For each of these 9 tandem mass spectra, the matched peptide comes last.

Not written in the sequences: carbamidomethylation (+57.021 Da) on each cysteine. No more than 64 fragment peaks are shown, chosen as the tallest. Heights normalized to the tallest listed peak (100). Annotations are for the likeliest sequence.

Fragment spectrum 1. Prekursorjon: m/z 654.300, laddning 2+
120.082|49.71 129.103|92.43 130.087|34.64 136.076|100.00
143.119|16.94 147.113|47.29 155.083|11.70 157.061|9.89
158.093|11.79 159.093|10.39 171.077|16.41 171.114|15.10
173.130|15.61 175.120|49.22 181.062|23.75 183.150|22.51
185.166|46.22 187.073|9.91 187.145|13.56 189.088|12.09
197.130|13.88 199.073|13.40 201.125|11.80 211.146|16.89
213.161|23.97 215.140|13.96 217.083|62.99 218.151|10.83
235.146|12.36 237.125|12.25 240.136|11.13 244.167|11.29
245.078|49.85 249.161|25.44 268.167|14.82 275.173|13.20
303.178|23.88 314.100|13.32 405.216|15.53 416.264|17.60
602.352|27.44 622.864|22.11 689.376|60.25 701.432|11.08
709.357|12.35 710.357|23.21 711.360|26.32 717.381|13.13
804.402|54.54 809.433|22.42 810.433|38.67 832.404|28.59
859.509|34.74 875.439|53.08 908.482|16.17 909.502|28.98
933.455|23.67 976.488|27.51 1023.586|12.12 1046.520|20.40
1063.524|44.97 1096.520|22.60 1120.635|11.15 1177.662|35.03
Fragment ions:
| m/z | ion |
|---|---|
| 158.093 | y1-NH3 |
| 159.093 | Imm-W |
| 175.120 | y1 |
| 217.083 | a2 |
| 245.078 | b2 |
| 303.178 | y2 |
| 314.100 | b3-H2O |
| 416.264 | y3 |
| 689.376 | y5 |
| 804.402 | y6 |
| 875.439 | y7 |
| 976.488 | y8 |
| 1063.524 | y9 |
ID: DESTADSWIQR
Reliability: 99%
Other candidates: n/a
Calculated mass: 1306.5790 Da
Matched intensity: 29%
Precursor neutral mass: 1306.585 Da
Order taken from the database: D1-E2, S7-W8

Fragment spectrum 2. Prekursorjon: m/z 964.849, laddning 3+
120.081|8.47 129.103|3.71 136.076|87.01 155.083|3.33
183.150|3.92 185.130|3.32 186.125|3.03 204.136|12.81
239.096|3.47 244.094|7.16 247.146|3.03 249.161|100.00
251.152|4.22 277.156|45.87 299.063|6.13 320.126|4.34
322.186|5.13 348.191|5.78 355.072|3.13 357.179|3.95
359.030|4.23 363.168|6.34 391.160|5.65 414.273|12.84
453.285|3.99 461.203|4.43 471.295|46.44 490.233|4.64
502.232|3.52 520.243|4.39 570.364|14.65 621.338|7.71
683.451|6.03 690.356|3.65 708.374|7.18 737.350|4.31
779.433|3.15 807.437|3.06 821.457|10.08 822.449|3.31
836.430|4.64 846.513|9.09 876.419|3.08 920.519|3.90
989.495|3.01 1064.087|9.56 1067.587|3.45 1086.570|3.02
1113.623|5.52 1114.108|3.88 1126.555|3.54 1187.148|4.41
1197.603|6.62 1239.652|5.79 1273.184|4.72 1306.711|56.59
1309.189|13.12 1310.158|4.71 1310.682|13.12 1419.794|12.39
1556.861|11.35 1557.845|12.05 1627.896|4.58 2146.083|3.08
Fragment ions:
| m/z | ion |
|---|---|
| 120.081 | Imm-F |
| 129.103 | y1-H2O |
| 136.076 | Imm-Y |
| 155.083 | internal GP |
| 185.130 | internal LA |
| 186.125 | y2-H2O |
| 204.136 | y2 |
| 244.094 | internal AGD |
| 247.146 | internal FV |
| 249.161 | a2 |
| 251.152 | internal HL |
| 277.156 | b2 |
| 320.126 | internal GDF |
| 348.191 | b3 |
| 357.179 | internal LAGD |
| 391.160 | internal AGDF |
| 414.273 | y4 |
| 461.203 | internal PFTD |
| 471.295 | y5 |
| 502.232 | b5-H2O |
| 520.243 | b5 |
| 570.364 | y6 |
| 683.451 | y7 |
| 737.350 | internal PFTDYL |
| 846.513 | y8 |
| 1064.087 | y20 2+ |
| 1113.623 | y21 2+ |
| 1187.148 | y22 2+ |
| 1273.184 | y24 2+ |
| 1306.711 | y12 |
| 1419.794 | y13 |
| 1556.861 | y14 |
| 1627.896 | y15 |
ID: YLAGDFVSLADLAHLPFTDYLVGPIGK
Reliability: 99%
Other candidates: n/a
Calculated mass: 2891.5109 Da
Matched intensity: 76%
Source protein: Glutathione S-transferase F9 (GSTF9, O80852)
Taxon: Arabidopsis thaliana
Precursor neutral mass: 2891.525 Da
Order taken from the database: Y1-L2, G4-D5, S8-L12, P16-D19, P24-I25, G26-K27

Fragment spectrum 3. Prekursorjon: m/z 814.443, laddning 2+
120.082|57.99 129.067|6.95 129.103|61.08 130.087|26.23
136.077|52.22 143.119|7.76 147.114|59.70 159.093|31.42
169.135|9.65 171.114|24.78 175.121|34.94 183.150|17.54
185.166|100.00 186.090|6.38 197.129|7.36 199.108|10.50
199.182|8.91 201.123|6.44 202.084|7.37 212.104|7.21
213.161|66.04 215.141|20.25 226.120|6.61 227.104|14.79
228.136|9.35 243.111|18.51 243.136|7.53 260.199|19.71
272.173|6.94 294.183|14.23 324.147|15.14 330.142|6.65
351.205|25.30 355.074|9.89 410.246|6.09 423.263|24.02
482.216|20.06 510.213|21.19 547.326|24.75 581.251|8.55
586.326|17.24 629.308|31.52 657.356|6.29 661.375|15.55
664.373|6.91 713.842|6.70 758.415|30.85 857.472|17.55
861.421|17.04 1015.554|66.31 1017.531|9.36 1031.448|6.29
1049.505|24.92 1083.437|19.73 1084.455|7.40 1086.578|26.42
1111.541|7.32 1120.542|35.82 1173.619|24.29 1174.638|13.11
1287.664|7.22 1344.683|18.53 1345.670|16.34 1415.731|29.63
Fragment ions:
| m/z | ion |
|---|---|
| 129.067 | internal AG |
| 129.103 | y1-H2O |
| 130.087 | y1-NH3 |
| 136.077 | Imm-Y |
| 143.119 | internal VA-CO |
| 147.114 | y1 |
| 171.114 | internal VA |
| 185.166 | a2 |
| 201.123 | internal TV |
| 202.084 | internal NS |
| 213.161 | b2 |
| 228.136 | internal VAG |
| 243.111 | internal AGN |
| 260.199 | y2 |
| 330.142 | internal AGNS |
| 423.263 | y3 |
| 586.326 | y4 |
| 657.356 | y5 |
| 758.415 | y6 |
| 857.472 | y7 |
| 1015.554 | y9 |
| 1086.578 | y10 |
| 1173.619 | y11 |
| 1287.664 | y12 |
| 1344.683 | y13 |
| 1415.731 | y14 |
ID: LVAGNSAGTVTAYYLK
Reliability: 99%
Other candidates: n/a
Calculated mass: 1626.8617 Da
Matched intensity: 55%
Precursor neutral mass: 1626.871 Da
Order taken from the database: L1-V2, G8-T9

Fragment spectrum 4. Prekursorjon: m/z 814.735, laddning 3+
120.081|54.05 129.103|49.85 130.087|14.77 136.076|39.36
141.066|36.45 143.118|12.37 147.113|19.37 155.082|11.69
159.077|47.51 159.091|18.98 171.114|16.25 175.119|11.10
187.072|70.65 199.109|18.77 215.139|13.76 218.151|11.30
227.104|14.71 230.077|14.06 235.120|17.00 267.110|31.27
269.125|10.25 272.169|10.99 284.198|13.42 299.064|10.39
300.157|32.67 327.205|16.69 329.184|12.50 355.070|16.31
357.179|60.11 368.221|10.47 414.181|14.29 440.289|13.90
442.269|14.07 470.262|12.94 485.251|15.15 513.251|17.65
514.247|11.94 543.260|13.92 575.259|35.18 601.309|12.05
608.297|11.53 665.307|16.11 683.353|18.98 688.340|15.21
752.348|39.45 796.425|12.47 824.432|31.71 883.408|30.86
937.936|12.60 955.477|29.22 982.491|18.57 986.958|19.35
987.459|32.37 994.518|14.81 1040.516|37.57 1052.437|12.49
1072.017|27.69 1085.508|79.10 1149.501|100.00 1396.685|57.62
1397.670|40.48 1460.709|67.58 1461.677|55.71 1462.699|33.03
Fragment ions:
| m/z | ion |
|---|---|
| 120.081 | Imm-F |
| 129.103 | y1-H2O |
| 130.087 | y1-NH3 |
| 143.118 | internal IG-CO |
| 147.113 | y1 |
| 155.082 | internal PG |
| 159.077 | a2 |
| 159.091 | Imm-W |
| 171.114 | internal IG |
| 187.072 | b2 |
| 199.109 | internal PT |
| 215.139 | internal TL |
| 218.151 | y2 |
| 235.120 | internal HP |
| 267.110 | internal EH |
| 269.125 | internal PGN |
| 284.198 | internal IGI |
| 300.157 | b3 |
| 329.184 | a4 |
| 357.179 | b4 |
| 414.181 | internal FEH |
| 442.269 | a5 |
| 470.262 | b5 |
| 513.251 | internal VFEH |
| 543.260 | y11-CH4SO 2+ |
| 575.259 | y11 2+ |
| 601.309 | y6-CH4SO |
| 608.297 | y5 |
| 665.307 | y6 |
| 688.340 | y7-CH4SO |
| 752.348 | y7 |
| 937.936 | b19-NH3 2+ |
| 982.491 | b9 |
| 986.958 | y18 2+ |
| 987.459 | y18 2+ M+1 |
| 1052.437 | y10 |
| 1072.017 | y20 2+ |
| 1085.508 | y11-CH4SO |
| 1149.501 | y11 |
| 1396.685 | y14-CH4SO |
| 1460.709 | y14 |
ID: GEIGIVFEHPTLPGNESGGWM(+15.99)AK
Reliability: 99%
Other candidates: n/a
Calculated mass: 2441.1685 Da
Matched intensity: 69%
Precursor neutral mass: 2441.183 Da
Order taken from the database: G1-E2, V6-H9, P10-L12, G14-E16, G19-M21

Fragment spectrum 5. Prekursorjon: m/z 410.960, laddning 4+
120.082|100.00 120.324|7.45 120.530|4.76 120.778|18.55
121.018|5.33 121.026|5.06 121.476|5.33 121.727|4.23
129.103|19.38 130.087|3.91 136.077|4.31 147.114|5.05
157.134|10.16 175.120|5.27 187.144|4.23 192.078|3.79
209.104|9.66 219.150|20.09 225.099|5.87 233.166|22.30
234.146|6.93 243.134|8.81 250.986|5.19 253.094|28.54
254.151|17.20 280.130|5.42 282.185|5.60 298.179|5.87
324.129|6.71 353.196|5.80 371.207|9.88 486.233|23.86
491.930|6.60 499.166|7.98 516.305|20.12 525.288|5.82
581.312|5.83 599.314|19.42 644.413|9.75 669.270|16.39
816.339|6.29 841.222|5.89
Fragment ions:
| m/z | ion |
|---|---|
| 120.082 | Imm-F |
| 129.103 | y1-H2O |
| 130.087 | y1-NH3 |
| 147.114 | y1 |
| 209.104 | internal AH |
| 225.099 | internal HS |
| 233.166 | a2 |
| 234.146 | y2 |
| 253.094 | internal HD |
| 324.129 | internal AHD |
| 353.196 | y3-H2O |
| 371.207 | y3 |
| 486.233 | y4 |
| 499.166 | internal HDMD |
| 581.312 | y5-H2O |
| 599.314 | y5 |
ID: LFVAHDMDLIDHSK
Reliability: 90%
Other candidates: n/a
Calculated mass: 1639.8028 Da
Matched intensity: 56%
Precursor neutral mass: 1639.811 Da
Order taken from the database: L1-L9

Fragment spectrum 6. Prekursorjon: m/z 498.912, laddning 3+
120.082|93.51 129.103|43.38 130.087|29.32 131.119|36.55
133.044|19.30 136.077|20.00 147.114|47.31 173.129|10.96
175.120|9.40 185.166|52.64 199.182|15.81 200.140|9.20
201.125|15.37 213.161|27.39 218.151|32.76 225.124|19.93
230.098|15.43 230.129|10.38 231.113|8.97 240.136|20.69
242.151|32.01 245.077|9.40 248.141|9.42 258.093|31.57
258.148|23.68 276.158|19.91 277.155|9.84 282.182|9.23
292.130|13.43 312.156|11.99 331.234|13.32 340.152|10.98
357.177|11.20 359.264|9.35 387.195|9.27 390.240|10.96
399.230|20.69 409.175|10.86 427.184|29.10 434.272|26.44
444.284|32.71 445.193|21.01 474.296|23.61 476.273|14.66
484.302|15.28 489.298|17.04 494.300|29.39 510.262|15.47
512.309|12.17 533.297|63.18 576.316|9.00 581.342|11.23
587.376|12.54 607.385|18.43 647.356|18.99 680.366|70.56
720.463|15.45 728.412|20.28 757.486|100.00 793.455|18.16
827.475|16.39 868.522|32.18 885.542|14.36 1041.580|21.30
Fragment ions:
| m/z | ion |
|---|---|
| 120.082 | Imm-F |
| 129.103 | y1-H2O |
| 130.087 | y1-NH3 |
| 133.044 | Imm-C(cam) |
| 147.114 | y1 |
| 230.129 | y4-NH3 2+ |
| 245.077 | b2 |
| 258.148 | y2-H2O |
| 276.158 | y2 |
| 292.130 | internal FGS |
| 340.152 | b3-H2O |
| 427.184 | b4-H2O |
| 445.193 | b4 |
| 476.273 | y4 |
| 533.297 | y5 |
| 680.366 | y6 |
| 793.455 | y7 |
ID: EDISPCIFGSIEK
Reliability: 99%
Other candidates: n/a
Calculated mass: 1493.7072 Da
Matched intensity: 36%
Precursor neutral mass: 1493.714 Da
Order taken from the database: E1-D2, I3-S4, P5-C6, S10-I11

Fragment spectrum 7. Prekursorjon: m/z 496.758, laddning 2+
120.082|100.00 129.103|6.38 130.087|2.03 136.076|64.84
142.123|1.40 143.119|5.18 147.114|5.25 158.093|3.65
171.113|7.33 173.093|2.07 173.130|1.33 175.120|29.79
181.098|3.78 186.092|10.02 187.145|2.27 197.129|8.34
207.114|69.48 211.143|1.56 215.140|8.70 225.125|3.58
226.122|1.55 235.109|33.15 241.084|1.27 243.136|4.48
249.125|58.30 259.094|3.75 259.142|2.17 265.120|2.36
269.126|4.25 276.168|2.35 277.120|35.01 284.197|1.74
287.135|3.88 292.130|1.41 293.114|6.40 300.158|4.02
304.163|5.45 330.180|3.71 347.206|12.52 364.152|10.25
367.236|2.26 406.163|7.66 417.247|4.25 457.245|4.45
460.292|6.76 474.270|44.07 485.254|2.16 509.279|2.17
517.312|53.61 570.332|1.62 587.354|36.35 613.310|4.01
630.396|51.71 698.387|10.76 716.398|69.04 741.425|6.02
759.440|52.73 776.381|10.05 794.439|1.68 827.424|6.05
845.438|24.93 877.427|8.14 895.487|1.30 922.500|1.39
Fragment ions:
| m/z | ion |
|---|---|
| 120.082 | Imm-F |
| 143.119 | internal IG-CO |
| 158.093 | y1-NH3 |
| 171.113 | internal IG |
| 175.120 | y1 |
| 215.140 | internal EI-CO |
| 225.125 | internal EI-H2O |
| 241.084 | internal EE-H2O |
| 243.136 | internal EI |
| 249.125 | a2 |
| 259.094 | internal EE |
| 277.120 | b2 |
| 284.197 | internal IGL |
| 287.135 | y2-NH3 |
| 300.158 | internal EIG |
| 304.163 | y2 |
| 406.163 | b3 |
| 417.247 | y3 |
| 457.245 | y4-NH3 |
| 474.270 | y4 |
| 570.332 | y5-NH3 |
| 587.354 | y5 |
| 698.387 | y6-H2O |
| 716.398 | y6 |
| 827.424 | y7-H2O |
| 845.438 | y7 |
ID: FEEIGLER
Reliability: 99%
Other candidates: n/a
Calculated mass: 991.4975 Da
Matched intensity: 51%
Precursor neutral mass: 991.501 Da
Order taken from the database: none

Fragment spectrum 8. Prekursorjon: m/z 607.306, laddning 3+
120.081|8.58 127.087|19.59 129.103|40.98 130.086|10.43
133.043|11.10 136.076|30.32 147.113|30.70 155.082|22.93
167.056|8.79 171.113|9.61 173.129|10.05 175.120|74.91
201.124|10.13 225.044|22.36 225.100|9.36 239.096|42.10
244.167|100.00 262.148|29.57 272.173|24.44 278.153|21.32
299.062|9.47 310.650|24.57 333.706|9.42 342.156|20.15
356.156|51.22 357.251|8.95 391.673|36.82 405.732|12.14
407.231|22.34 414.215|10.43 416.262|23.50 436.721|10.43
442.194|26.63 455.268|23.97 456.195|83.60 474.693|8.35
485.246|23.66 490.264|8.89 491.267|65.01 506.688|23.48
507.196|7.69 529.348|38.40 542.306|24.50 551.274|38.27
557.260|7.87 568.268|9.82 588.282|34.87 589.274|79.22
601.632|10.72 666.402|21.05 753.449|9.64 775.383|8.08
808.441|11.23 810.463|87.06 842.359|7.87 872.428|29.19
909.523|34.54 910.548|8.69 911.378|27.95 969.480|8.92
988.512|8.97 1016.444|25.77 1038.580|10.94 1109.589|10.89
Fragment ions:
| m/z | ion |
|---|---|
| 133.043 | Imm-C(cam) |
| 175.120 | y1 |
| 333.706 | y5 2+ |
| 356.156 | b5 2+ |
| 391.673 | b6 2+ |
| 405.732 | y7 2+ |
| 414.215 | b3 |
| 416.262 | y3 |
| 455.268 | y8 2+ |
| 456.195 | b7 2+ |
| 529.348 | y4 |
| 551.274 | b4 |
| 601.632 | prec-NH3 3+ |
| 666.402 | y5 |
| 753.449 | y6 |
| 810.463 | y7 |
| 909.523 | y8 |
| 911.378 | b7 |
| 1038.580 | y9 |
| 1109.589 | y10 |
ID: RQEHCAEVGSHLIQR
Reliability: 99%
Other candidates: n/a
Calculated mass: 1818.8907 Da
Matched intensity: 39%
Precursor neutral mass: 1818.896 Da
Order taken from the database: R1-E3, I13-Q14

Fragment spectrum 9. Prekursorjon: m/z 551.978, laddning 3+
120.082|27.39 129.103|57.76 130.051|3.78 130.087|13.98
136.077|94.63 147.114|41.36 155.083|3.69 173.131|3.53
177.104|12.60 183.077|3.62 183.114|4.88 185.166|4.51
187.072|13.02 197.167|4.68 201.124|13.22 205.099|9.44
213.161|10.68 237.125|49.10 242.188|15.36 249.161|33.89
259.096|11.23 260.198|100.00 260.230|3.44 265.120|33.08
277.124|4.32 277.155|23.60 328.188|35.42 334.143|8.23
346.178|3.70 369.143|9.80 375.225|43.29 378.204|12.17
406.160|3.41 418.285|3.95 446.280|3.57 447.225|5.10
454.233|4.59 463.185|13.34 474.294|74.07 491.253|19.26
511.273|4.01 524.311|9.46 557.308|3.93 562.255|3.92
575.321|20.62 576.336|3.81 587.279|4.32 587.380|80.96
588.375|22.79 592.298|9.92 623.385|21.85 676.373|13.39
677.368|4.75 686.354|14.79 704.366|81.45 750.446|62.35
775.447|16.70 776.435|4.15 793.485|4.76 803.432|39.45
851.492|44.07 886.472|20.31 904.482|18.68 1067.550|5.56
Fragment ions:
| m/z | ion |
|---|---|
| 120.082 | Imm-F |
| 129.103 | y1-H2O |
| 130.087 | y1-NH3 |
| 136.077 | Imm-Y |
| 147.114 | y1 |
| 173.131 | internal VT-CO |
| 177.104 | internal GF-CO |
| 183.114 | internal VT-H2O |
| 185.166 | internal IV-CO |
| 201.124 | internal VT |
| 205.099 | internal GF |
| 213.161 | internal IV |
| 237.125 | internal TY-CO |
| 242.188 | b2 |
| 249.161 | internal YI-CO |
| 259.096 | internal EE |
| 260.198 | y2 |
| 265.120 | internal TY |
| 277.155 | internal YI |
| 328.188 | internal IVD |
| 334.143 | internal GFE |
| 375.225 | y3 |
| 378.204 | internal TYI |
| 406.160 | internal FEE |
| 418.285 | a4 |
| 446.280 | b4 |
| 447.225 | internal LGFE |
| 463.185 | internal GFEE |
| 474.294 | y4 |
| 491.253 | internal YIVD |
| 557.308 | b5-H2O |
| 575.321 | b5 |
| 587.380 | y5 |
| 676.373 | a6 |
| 686.354 | b6-H2O |
| 704.366 | b6 |
| 750.446 | y6 |
| 803.432 | b7 |
| 851.492 | y7 |
| 886.472 | b8-H2O |
| 904.482 | b8 |
| 1067.550 | b9 |
ID: KLGFEEVTYIVDLK
Reliability: 99%
Other candidates: n/a
Calculated mass: 1652.9025 Da
Matched intensity: 88%
Source protein: Sterol carrier protein 2 (SCP2, Q9FMN0)
Taxon: Arabidopsis thaliana
Precursor neutral mass: 1652.912 Da
Order taken from the database: K1-L2, G3-F4

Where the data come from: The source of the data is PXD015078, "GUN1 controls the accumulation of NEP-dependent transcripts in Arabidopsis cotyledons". Sample origin: Arabidopsis thaliana. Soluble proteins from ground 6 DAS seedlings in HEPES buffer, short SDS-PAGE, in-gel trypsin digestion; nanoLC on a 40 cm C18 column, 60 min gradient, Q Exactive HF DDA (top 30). Cleaved with trypsin.